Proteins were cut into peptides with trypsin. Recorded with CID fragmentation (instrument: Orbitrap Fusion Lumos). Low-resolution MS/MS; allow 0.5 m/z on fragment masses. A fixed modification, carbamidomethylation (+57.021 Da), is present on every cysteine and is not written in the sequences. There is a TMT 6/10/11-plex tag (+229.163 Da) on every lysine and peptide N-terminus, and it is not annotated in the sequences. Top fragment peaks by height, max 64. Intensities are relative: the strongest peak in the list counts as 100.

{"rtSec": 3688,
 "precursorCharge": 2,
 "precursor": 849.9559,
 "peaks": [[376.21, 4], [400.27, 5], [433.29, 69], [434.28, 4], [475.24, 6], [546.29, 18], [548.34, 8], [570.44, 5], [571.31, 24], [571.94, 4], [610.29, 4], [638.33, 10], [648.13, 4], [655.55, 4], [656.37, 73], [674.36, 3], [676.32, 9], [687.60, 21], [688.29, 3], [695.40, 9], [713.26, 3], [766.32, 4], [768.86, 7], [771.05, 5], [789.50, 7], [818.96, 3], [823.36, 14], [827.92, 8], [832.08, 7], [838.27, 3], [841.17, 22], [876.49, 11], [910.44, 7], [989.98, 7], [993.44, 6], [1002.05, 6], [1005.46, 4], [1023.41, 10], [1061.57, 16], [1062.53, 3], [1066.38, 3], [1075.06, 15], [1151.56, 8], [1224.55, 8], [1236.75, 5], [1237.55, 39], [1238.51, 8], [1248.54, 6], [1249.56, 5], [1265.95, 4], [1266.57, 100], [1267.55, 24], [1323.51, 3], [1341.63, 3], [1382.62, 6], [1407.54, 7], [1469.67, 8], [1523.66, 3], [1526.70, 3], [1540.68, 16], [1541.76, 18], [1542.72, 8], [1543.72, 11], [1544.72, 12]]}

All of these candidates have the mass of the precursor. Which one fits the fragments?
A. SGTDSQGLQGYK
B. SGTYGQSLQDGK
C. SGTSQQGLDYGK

The answer is B. The matched b and y ions number 5 for A, 18 for B and 7 for C.

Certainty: 0.99
What each peak is:
* 376.21 = y(1)
* 433.29 = y(2)
* 548.34 = y(3)
* 676.32 = y(4)
* 789.50 = y(5)
* 876.49 = y(6)
* 1061.57 = y(8)
* 1224.55 = y(9)
* 1382.62 = y(11)
* 475.24 = b(3)
* 638.33 = b(4)
* 695.40 = b(5)
* 823.36 = b(6)
* 910.44 = b(7)
* 1023.41 = b(8)
* 1151.56 = b(9)
* 1266.57 = b(10)
* 1323.51 = b(11)
* 1005.46 = b(8)-H2O
* 1248.54 = b(10)-H2O
* 610.29 = a(4)
* 841.17 = parent-H2O++
* 434.28 = y(2) isotope
* 1062.53 = y(8) isotope
* 1267.55 = b(10) isotope